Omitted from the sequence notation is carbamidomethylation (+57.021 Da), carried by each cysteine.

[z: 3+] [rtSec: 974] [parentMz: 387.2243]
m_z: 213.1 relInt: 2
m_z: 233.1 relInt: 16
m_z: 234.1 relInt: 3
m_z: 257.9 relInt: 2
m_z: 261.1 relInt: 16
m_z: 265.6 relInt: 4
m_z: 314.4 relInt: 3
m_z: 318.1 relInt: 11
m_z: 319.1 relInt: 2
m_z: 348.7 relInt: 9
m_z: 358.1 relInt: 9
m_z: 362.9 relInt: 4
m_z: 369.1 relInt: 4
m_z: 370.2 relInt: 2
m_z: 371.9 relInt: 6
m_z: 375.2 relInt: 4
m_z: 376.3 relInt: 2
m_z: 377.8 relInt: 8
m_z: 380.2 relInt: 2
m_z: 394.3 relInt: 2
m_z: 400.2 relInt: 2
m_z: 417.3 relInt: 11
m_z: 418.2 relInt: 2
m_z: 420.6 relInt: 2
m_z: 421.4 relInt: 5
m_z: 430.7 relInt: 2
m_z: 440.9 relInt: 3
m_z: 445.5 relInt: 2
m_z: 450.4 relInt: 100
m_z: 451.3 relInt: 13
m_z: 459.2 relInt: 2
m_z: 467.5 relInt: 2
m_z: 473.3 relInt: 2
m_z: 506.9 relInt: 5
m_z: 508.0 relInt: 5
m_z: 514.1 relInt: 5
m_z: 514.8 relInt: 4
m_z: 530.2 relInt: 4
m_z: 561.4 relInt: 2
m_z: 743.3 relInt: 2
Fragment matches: 233.1 a2, 261.1 b2, 417.3 b3, 421.4 b7^2, 450.4 y8^2, 530.2 b4, 743.3 y7
First choice: LFRLDPVSGR 0.99
PTMs: none
Calculated mass: 1158.6509 Da
Error: +0.1 ppm
Bond coverage: 4 of 9
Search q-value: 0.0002

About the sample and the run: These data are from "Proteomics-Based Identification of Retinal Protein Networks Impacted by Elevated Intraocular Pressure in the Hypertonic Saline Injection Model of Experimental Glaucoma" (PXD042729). Material from Rattus norvegicus was analysed. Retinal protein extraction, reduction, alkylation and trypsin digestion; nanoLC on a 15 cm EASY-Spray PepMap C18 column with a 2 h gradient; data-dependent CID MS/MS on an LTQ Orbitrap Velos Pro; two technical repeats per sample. Sample details: strain: Brown Norway; material: retina. Proteins were proteolysed with trypsin. Instrument of acquisition: LTQ Orbitrap Velos. The fragment scans are low resolution (about ±0.5 m/z).